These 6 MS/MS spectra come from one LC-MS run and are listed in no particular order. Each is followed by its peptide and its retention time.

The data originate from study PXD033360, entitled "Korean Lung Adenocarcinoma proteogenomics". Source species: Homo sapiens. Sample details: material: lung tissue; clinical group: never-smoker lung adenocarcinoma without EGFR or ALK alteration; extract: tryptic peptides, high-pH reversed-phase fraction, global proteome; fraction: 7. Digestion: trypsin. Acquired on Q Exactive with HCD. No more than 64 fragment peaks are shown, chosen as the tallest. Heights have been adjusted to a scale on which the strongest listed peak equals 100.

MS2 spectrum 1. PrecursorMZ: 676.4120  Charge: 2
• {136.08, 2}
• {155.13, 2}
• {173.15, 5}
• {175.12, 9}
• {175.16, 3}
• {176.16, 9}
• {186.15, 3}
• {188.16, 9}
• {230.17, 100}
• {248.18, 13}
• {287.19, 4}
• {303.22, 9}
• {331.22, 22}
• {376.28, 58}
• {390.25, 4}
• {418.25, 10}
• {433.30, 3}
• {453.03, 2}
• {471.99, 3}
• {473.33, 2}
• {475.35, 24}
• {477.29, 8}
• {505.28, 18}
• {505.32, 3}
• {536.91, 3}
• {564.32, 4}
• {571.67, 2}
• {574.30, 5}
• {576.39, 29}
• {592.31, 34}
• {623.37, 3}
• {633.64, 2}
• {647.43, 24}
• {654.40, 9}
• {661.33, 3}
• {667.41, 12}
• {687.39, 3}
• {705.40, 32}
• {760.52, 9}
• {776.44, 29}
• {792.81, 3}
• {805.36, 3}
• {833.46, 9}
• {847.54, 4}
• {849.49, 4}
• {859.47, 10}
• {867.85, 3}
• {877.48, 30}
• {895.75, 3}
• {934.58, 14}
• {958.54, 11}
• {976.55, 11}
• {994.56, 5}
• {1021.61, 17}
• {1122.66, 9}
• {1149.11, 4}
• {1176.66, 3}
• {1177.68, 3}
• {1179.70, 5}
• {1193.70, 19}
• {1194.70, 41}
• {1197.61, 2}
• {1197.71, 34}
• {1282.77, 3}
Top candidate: (tmt)-TSSSLATVK(tmt)
How sure: 99%
Fragment assignments:
• {136.08, 2} <unassigned>
• {155.13, 2} <unassigned>
• {173.15, 5} <unassigned>
• {175.12, 9} <unassigned>
• {175.16, 3} <unassigned>
• {176.16, 9} <unassigned>
• {186.15, 3} <unassigned>
• {188.16, 9} <unassigned>
• {230.17, 100} <tag ion>
• {248.18, 13} <unassigned>
• {287.19, 4} <unassigned>
• {303.22, 9} <a1>
• {331.22, 22} <b1>
• {376.28, 58} <y1>
• {390.25, 4} <a2>
• {418.25, 10} <b2>
• {433.30, 3} <unassigned>
• {453.03, 2} <unassigned>
• {471.99, 3} <unassigned>
• {473.33, 2} <unassigned>
• {475.35, 24} <y2>
• {477.29, 8} <a3>
• {505.28, 18} <b3>
• {505.32, 3} <unassigned>
• {536.91, 3} <unassigned>
• {564.32, 4} <a4>
• {571.67, 2} <unassigned>
• {574.30, 5} <b4-H2O>
• {576.39, 29} <y3>
• {592.31, 34} <b4>
• {623.37, 3} <unassigned>
• {633.64, 2} <unassigned>
• {647.43, 24} <y4>
• {654.40, 9} <unassigned>
• {661.33, 3} <unassigned>
• {667.41, 12} <precursor-H2O++>
• {687.39, 3} <b5-H2O>
• {705.40, 32} <b5>
• {760.52, 9} <y5>
• {776.44, 29} <b6>
• {792.81, 3} <unassigned>
• {805.36, 3} <unassigned>
• {833.46, 9} <unassigned>
• {847.54, 4} <y6>
• {849.49, 4} <a7>
• {859.47, 10} <b7-H2O>
• {867.85, 3} <unassigned>
• {877.48, 30} <b7>
• {895.75, 3} <unassigned>
• {934.58, 14} <y7>
• {958.54, 11} <b8-H2O>
• {976.55, 11} <b8>
• {994.56, 5} <unassigned>
• {1021.61, 17} <y8>
• {1122.66, 9} <unassigned>
• {1149.11, 4} <unassigned>
• {1176.66, 3} <unassigned>
• {1177.68, 3} <unassigned>
• {1179.70, 5} <unassigned>
• {1193.70, 19} <unassigned>
• {1194.70, 41} <unassigned>
• {1197.61, 2} <unassigned>
• {1197.71, 34} <unassigned>
• {1282.77, 3} <unassigned>
tR = 108.7 min

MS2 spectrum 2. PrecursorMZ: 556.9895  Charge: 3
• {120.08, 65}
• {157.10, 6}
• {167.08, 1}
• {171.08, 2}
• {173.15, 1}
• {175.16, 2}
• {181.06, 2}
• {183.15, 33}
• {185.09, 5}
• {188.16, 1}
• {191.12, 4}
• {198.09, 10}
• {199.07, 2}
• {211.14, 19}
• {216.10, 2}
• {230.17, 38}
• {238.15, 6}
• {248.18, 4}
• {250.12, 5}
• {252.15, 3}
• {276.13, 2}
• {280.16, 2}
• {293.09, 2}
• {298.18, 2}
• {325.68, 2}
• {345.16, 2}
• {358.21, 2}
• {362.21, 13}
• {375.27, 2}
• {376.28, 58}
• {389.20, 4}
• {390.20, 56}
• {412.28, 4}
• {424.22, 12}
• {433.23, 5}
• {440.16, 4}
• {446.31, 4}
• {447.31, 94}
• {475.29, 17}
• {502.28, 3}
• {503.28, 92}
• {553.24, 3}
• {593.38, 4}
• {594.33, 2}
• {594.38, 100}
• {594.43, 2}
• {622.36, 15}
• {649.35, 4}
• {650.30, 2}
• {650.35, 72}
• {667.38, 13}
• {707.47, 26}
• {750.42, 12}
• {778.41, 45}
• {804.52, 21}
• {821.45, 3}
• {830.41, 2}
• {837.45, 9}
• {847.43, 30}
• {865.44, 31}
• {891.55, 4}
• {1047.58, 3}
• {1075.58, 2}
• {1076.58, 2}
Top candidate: (tmt)-C(cam)LFQSPLFAK(tmt)
How sure: 99%
Fragment assignments:
• {120.08, 65} <immonium F>
• {157.10, 6} <SP-CO internal>
• {167.08, 1} <SP-H2O internal>
• {171.08, 2} <unassigned>
• {173.15, 1} <unassigned>
• {175.16, 2} <unassigned>
• {181.06, 2} <unassigned>
• {183.15, 33} <PL-CO internal>
• {185.09, 5} <SP internal>
• {188.16, 1} <unassigned>
• {191.12, 4} <unassigned>
• {198.09, 10} <QS-H2O internal>
• {199.07, 2} <unassigned>
• {211.14, 19} <PL internal>
• {216.10, 2} <QS internal>
• {230.17, 38} <tag ion>
• {238.15, 6} <unassigned>
• {248.18, 4} <unassigned>
• {250.12, 5} <unassigned>
• {252.15, 3} <unassigned>
• {276.13, 2} <FQ internal>
• {280.16, 2} <SPL-H2O internal>
• {293.09, 2} <unassigned>
• {298.18, 2} <SPL internal>
• {325.68, 2} <unassigned>
• {345.16, 2} <unassigned>
• {358.21, 2} <PLF internal>
• {362.21, 13} <a1>
• {375.27, 2} <unassigned>
• {376.28, 58} <y1>
• {389.20, 4} <unassigned>
• {390.20, 56} <b1>
• {412.28, 4} <unassigned>
• {424.22, 12} <unassigned>
• {433.23, 5} <unassigned>
• {440.16, 4} <unassigned>
• {446.31, 4} <unassigned>
• {447.31, 94} <y2>
• {475.29, 17} <a2>
• {502.28, 3} <unassigned>
• {503.28, 92} <b2>
• {553.24, 3} <unassigned>
• {593.38, 4} <unassigned>
• {594.33, 2} <unassigned>
• {594.38, 100} <y3>
• {594.43, 2} <unassigned>
• {622.36, 15} <a3>
• {649.35, 4} <unassigned>
• {650.30, 2} <unassigned>
• {650.35, 72} <b3>
• {667.38, 13} <unassigned>
• {707.47, 26} <y4>
• {750.42, 12} <a4>
• {778.41, 45} <b4>
• {804.52, 21} <y5>
• {821.45, 3} <unassigned>
• {830.41, 2} <unassigned>
• {837.45, 9} <a5>
• {847.43, 30} <b5-H2O>
• {865.44, 31} <b5>
• {891.55, 4} <y6>
• {1047.58, 3} <a7>
• {1075.58, 2} <b7>
• {1076.58, 2} <b7 isotope>
tR = 166.8 min

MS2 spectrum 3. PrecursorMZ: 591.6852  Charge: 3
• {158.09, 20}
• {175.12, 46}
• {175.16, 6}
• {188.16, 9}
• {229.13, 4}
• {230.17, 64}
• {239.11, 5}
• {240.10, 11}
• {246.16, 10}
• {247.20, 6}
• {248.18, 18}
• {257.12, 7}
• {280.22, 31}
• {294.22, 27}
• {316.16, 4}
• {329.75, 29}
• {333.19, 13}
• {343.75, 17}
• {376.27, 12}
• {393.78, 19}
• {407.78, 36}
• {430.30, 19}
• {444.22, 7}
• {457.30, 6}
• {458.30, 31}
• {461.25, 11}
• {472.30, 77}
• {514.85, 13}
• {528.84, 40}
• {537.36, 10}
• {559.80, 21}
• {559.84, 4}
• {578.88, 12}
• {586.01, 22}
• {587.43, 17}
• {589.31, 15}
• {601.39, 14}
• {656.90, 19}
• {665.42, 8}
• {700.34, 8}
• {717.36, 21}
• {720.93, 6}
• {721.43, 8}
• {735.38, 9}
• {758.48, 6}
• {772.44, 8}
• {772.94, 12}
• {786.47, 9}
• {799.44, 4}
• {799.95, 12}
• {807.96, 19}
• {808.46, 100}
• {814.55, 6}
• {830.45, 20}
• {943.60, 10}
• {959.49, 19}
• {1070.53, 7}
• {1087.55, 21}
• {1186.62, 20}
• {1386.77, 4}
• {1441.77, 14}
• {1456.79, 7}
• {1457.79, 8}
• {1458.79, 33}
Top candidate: (tmt)-K(tmt)QVELQEERR
How sure: 95%
Fragment assignments:
• {158.09, 20} <y1-NH3>
• {175.12, 46} <y1>
• {175.16, 6} <unassigned>
• {188.16, 9} <unassigned>
• {229.13, 4} <unassigned>
• {230.17, 64} <tag ion>
• {239.11, 5} <unassigned>
• {240.10, 11} <unassigned>
• {246.16, 10} <unassigned>
• {247.20, 6} <unassigned>
• {248.18, 18} <unassigned>
• {257.12, 7} <unassigned>
• {280.22, 31} <unassigned>
• {294.22, 27} <b1++>
• {316.16, 4} <unassigned>
• {329.75, 29} <unassigned>
• {333.19, 13} <unassigned>
• {343.75, 17} <unassigned>
• {376.27, 12} <unassigned>
• {393.78, 19} <unassigned>
• {407.78, 36} <b3++>
• {430.30, 19} <unassigned>
• {444.22, 7} <unassigned>
• {457.30, 6} <unassigned>
• {458.30, 31} <unassigned>
• {461.25, 11} <unassigned>
• {472.30, 77} <b4++>
• {514.85, 13} <unassigned>
• {528.84, 40} <b5++>
• {537.36, 10} <unassigned>
• {559.80, 21} <unassigned>
• {559.84, 4} <unassigned>
• {578.88, 12} <unassigned>
• {586.01, 22} <precursor-NH3+++>
• {587.43, 17} <b1>
• {589.31, 15} <y4>
• {601.39, 14} <unassigned>
• {656.90, 19} <unassigned>
• {665.42, 8} <unassigned>
• {700.34, 8} <y5-NH3>
• {717.36, 21} <y5>
• {720.93, 6} <unassigned>
• {721.43, 8} <unassigned>
• {735.38, 9} <unassigned>
• {758.48, 6} <unassigned>
• {772.44, 8} <unassigned>
• {772.94, 12} <unassigned>
• {786.47, 9} <unassigned>
• {799.44, 4} <unassigned>
• {799.95, 12} <unassigned>
• {807.96, 19} <unassigned>
• {808.46, 100} <unassigned>
• {814.55, 6} <b3>
• {830.45, 20} <y6>
• {943.60, 10} <b4>
• {959.49, 19} <y7>
• {1070.53, 7} <unassigned>
• {1087.55, 21} <unassigned>
• {1186.62, 20} <y9>
• {1386.77, 4} <unassigned>
• {1441.77, 14} <unassigned>
• {1456.79, 7} <unassigned>
• {1457.79, 8} <unassigned>
• {1458.79, 33} <unassigned>
tR = 91.0 min

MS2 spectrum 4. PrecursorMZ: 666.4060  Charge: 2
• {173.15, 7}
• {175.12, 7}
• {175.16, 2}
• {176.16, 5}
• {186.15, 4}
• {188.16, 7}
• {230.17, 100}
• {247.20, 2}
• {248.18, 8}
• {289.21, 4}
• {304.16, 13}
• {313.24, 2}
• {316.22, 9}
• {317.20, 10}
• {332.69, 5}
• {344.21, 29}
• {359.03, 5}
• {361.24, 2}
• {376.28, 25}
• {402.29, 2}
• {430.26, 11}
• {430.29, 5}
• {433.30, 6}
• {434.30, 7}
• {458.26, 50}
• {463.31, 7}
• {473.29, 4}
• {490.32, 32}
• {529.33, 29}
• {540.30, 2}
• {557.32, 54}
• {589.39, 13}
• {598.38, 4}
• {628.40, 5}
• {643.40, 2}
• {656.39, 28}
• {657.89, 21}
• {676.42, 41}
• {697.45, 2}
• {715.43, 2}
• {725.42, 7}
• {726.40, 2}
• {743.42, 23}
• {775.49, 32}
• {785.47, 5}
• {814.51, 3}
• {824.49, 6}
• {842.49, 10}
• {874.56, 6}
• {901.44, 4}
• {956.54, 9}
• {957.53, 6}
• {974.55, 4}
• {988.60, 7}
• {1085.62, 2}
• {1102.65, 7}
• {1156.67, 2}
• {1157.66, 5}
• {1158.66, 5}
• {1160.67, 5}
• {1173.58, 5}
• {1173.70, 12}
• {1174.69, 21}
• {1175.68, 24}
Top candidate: (tmt)-NNVVSVNK(tmt)
How sure: 99%
Fragment assignments:
• {173.15, 7} <unassigned>
• {175.12, 7} <unassigned>
• {175.16, 2} <unassigned>
• {176.16, 5} <unassigned>
• {186.15, 4} <unassigned>
• {188.16, 7} <unassigned>
• {230.17, 100} <tag ion>
• {247.20, 2} <unassigned>
• {248.18, 8} <unassigned>
• {289.21, 4} <unassigned>
• {304.16, 13} <unassigned>
• {313.24, 2} <unassigned>
• {316.22, 9} <a1>
• {317.20, 10} <unassigned>
• {332.69, 5} <unassigned>
• {344.21, 29} <b1>
• {359.03, 5} <unassigned>
• {361.24, 2} <unassigned>
• {376.28, 25} <y1>
• {402.29, 2} <unassigned>
• {430.26, 11} <a2>
• {430.29, 5} <unassigned>
• {433.30, 6} <unassigned>
• {434.30, 7} <unassigned>
• {458.26, 50} <b2>
• {463.31, 7} <unassigned>
• {473.29, 4} <y2-NH3>
• {490.32, 32} <y2>
• {529.33, 29} <a3>
• {540.30, 2} <b3-NH3>
• {557.32, 54} <b3>
• {589.39, 13} <y3>
• {598.38, 4} <unassigned>
• {628.40, 5} <a4>
• {643.40, 2} <unassigned>
• {656.39, 28} <b4>
• {657.89, 21} <precursor-NH3++>
• {676.42, 41} <y4>
• {697.45, 2} <unassigned>
• {715.43, 2} <a5>
• {725.42, 7} <b5-H2O>
• {726.40, 2} <b5-NH3>
• {743.42, 23} <b5>
• {775.49, 32} <y5>
• {785.47, 5} <unassigned>
• {814.51, 3} <unassigned>
• {824.49, 6} <b6-H2O>
• {842.49, 10} <b6>
• {874.56, 6} <y6>
• {901.44, 4} <unassigned>
• {956.54, 9} <b7>
• {957.53, 6} <unassigned>
• {974.55, 4} <unassigned>
• {988.60, 7} <y7>
• {1085.62, 2} <unassigned>
• {1102.65, 7} <unassigned>
• {1156.67, 2} <unassigned>
• {1157.66, 5} <unassigned>
• {1158.66, 5} <unassigned>
• {1160.67, 5} <unassigned>
• {1173.58, 5} <unassigned>
• {1173.70, 12} <unassigned>
• {1174.69, 21} <unassigned>
• {1175.68, 24} <unassigned>
tR = 105.4 min

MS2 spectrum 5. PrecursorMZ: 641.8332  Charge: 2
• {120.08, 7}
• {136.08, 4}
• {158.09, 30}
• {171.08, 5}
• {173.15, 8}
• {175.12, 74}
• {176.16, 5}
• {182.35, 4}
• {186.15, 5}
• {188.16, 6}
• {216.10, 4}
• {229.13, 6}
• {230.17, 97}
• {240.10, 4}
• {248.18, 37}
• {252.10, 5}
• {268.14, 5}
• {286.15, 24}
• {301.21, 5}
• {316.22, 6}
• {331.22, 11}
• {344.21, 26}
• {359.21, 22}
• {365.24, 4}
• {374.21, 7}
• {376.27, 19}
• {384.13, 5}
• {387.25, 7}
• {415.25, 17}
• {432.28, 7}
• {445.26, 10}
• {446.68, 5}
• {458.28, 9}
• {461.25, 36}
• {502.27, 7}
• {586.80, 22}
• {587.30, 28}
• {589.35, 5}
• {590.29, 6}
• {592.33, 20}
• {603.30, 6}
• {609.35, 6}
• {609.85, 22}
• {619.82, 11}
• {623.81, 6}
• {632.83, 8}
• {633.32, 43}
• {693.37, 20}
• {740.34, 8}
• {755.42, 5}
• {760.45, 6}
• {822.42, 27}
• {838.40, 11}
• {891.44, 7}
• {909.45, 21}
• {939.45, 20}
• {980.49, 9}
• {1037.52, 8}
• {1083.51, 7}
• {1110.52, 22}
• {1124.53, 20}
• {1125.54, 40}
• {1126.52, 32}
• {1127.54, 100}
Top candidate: (tmt)-NTFTESAGAR
How sure: 99%
Fragment assignments:
• {120.08, 7} <immonium F>
• {136.08, 4} <unassigned>
• {158.09, 30} <y1-NH3>
• {171.08, 5} <unassigned>
• {173.15, 8} <unassigned>
• {175.12, 74} <y1>
• {176.16, 5} <unassigned>
• {182.35, 4} <unassigned>
• {186.15, 5} <unassigned>
• {188.16, 6} <unassigned>
• {216.10, 4} <SAG internal>
• {229.13, 6} <y2-NH3>
• {230.17, 97} <tag ion>
• {240.10, 4} <unassigned>
• {248.18, 37} <unassigned>
• {252.10, 5} <unassigned>
• {268.14, 5} <unassigned>
• {286.15, 24} <y3-NH3>
• {301.21, 5} <unassigned>
• {316.22, 6} <a1>
• {331.22, 11} <unassigned>
• {344.21, 26} <b1>
• {359.21, 22} <unassigned>
• {365.24, 4} <unassigned>
• {374.21, 7} <y4>
• {376.27, 19} <unassigned>
• {384.13, 5} <unassigned>
• {387.25, 7} <unassigned>
• {415.25, 17} <unassigned>
• {432.28, 7} <unassigned>
• {445.26, 10} <b2>
• {446.68, 5} <unassigned>
• {458.28, 9} <unassigned>
• {461.25, 36} <y5>
• {502.27, 7} <unassigned>
• {586.80, 22} <unassigned>
• {587.30, 28} <unassigned>
• {589.35, 5} <unassigned>
• {590.29, 6} <y6>
• {592.33, 20} <b3>
• {603.30, 6} <unassigned>
• {609.35, 6} <unassigned>
• {609.85, 22} <unassigned>
• {619.82, 11} <unassigned>
• {623.81, 6} <unassigned>
• {632.83, 8} <precursor-H2O++>
• {633.32, 43} <precursor-NH3++>
• {693.37, 20} <b4>
• {740.34, 8} <unassigned>
• {755.42, 5} <unassigned>
• {760.45, 6} <unassigned>
• {822.42, 27} <b5>
• {838.40, 11} <y8>
• {891.44, 7} <b6-H2O>
• {909.45, 21} <b6>
• {939.45, 20} <y9>
• {980.49, 9} <b7>
• {1037.52, 8} <b8>
• {1083.51, 7} <unassigned>
• {1110.52, 22} <unassigned>
• {1124.53, 20} <unassigned>
• {1125.54, 40} <unassigned>
• {1126.52, 32} <unassigned>
• {1127.54, 100} <unassigned>
tR = 93.6 min

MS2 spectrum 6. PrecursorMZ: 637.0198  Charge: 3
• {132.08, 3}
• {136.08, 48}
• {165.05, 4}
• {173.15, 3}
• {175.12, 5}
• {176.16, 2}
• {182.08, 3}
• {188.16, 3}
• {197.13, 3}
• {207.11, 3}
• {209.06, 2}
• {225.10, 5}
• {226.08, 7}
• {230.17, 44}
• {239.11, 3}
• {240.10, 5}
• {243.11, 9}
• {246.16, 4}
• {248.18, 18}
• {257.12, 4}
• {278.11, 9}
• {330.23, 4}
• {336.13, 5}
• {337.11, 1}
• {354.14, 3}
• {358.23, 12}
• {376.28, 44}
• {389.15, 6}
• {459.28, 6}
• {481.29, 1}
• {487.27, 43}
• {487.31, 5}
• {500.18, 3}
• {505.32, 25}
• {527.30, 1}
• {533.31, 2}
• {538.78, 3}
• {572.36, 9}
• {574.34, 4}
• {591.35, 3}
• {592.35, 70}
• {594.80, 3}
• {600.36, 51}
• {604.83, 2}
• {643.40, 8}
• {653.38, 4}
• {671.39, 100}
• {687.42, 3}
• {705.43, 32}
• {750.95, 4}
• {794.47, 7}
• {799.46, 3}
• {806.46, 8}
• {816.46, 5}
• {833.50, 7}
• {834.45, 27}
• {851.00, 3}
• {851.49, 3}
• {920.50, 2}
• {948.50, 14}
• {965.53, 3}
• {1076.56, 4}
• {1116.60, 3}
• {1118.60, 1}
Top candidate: (tmt)-QELAYNQQLSEK(tmt)
How sure: 99%
Fragment assignments:
• {132.08, 3} <unassigned>
• {136.08, 48} <immonium Y>
• {165.05, 4} <unassigned>
• {173.15, 3} <unassigned>
• {175.12, 5} <unassigned>
• {176.16, 2} <unassigned>
• {182.08, 3} <unassigned>
• {188.16, 3} <unassigned>
• {197.13, 3} <unassigned>
• {207.11, 3} <unassigned>
• {209.06, 2} <unassigned>
• {225.10, 5} <unassigned>
• {226.08, 7} <unassigned>
• {230.17, 44} <tag ion>
• {239.11, 3} <unassigned>
• {240.10, 5} <unassigned>
• {243.11, 9} <NQ internal>
• {246.16, 4} <unassigned>
• {248.18, 18} <unassigned>
• {257.12, 4} <QQ internal>
• {278.11, 9} <YN internal>
• {330.23, 4} <a1>
• {336.13, 5} <unassigned>
• {337.11, 1} <unassigned>
• {354.14, 3} <unassigned>
• {358.23, 12} <b1>
• {376.28, 44} <y1>
• {389.15, 6} <unassigned>
• {459.28, 6} <a2>
• {481.29, 1} <unassigned>
• {487.27, 43} <b2>
• {487.31, 5} <y2-H2O>
• {500.18, 3} <unassigned>
• {505.32, 25} <y2>
• {527.30, 1} <unassigned>
• {533.31, 2} <unassigned>
• {538.78, 3} <unassigned>
• {572.36, 9} <a3>
• {574.34, 4} <y3-H2O>
• {591.35, 3} <unassigned>
• {592.35, 70} <y3>
• {594.80, 3} <unassigned>
• {600.36, 51} <b3>
• {604.83, 2} <unassigned>
• {643.40, 8} <a4>
• {653.38, 4} <b4-H2O>
• {671.39, 100} <b4>
• {687.42, 3} <y4-H2O>
• {705.43, 32} <y4>
• {750.95, 4} <unassigned>
• {794.47, 7} <unassigned>
• {799.46, 3} <unassigned>
• {806.46, 8} <a5>
• {816.46, 5} <y5-NH3>
• {833.50, 7} <y5>
• {834.45, 27} <b5>
• {851.00, 3} <unassigned>
• {851.49, 3} <unassigned>
• {920.50, 2} <a6>
• {948.50, 14} <b6>
• {965.53, 3} <unassigned>
• {1076.56, 4} <b7>
• {1116.60, 3} <unassigned>
• {1118.60, 1} <unassigned>
tR = 124.8 min